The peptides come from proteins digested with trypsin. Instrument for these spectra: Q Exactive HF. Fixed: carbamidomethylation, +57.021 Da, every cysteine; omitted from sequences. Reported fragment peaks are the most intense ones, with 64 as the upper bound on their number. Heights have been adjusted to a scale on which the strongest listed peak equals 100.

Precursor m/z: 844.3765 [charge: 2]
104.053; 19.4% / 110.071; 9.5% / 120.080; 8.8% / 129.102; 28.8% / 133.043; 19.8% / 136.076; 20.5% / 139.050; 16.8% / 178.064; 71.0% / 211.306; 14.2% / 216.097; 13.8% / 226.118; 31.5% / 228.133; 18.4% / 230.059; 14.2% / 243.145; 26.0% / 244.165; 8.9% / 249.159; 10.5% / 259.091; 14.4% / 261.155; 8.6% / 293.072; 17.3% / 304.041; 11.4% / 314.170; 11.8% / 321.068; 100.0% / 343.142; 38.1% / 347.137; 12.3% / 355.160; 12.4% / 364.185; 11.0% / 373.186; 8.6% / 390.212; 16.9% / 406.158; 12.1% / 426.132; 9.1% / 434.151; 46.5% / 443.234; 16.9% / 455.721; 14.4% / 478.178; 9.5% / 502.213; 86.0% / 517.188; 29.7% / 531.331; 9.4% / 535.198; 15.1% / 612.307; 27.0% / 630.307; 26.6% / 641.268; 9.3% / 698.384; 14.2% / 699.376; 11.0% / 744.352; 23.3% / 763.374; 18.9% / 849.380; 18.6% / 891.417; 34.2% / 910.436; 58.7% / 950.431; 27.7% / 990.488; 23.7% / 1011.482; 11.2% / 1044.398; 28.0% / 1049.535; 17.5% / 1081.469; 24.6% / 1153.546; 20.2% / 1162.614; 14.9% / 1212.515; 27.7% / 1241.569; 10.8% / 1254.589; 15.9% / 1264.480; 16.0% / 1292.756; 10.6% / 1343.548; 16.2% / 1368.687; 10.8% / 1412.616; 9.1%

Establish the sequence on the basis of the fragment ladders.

The 2+ precursor ion, m/z 844.3765, has neutral mass 1686.738 Da.

Stepping through the y ions from the C-terminus, beginning from water plus a proton (19.018):
y? 502.213: +483.195 = a stretch that the mass alone does not identify
y? 630.307: +128.094 = K
y? 744.352: +114.045 = N
y? 891.417: +147.065 = F
y? 990.488: +99.071 = V
y? 1153.546: +163.058 = Y
y? 1254.589: +101.043 = T
How far from the last y ion to MH+? 433.16 = a stretch that the mass alone does not identify

b ladder (N-terminus first), start = proton (1.007):
b2 321.068: +320.061 = perhaps C(+57.02) + C(+57.02)
b3 434.151: +113.083 = L/I
b4 535.198: +101.047 = T

Together the steps give <320.061>LTYVFNK<483.195>, with each open stretch written as its mass. L = Leu or Ile.

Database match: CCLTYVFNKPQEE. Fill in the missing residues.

320.061: C[Carbamidomethyl]C[Carbamidomethyl], 320.061 by calculation
483.195: PQEE, 483.197 by calculation
Peptide mass: 1686.738 Da (calculated).

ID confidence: confident
Labelled peaks:
120.080 → Imm-F
133.043 → a1
136.076 → Imm-Y
259.091 → y2-H2O
293.072 → a2
321.068 → b2
355.160 → int PQE
364.185 → int TYV
390.212 → int FNK
406.158 → a3
434.151 → b3
502.213 → y4
517.188 → b4-H2O
535.198 → b4
630.307 → y5
744.352 → y6
891.417 → y7
990.488 → y8
1153.546 → y9
1254.589 → y10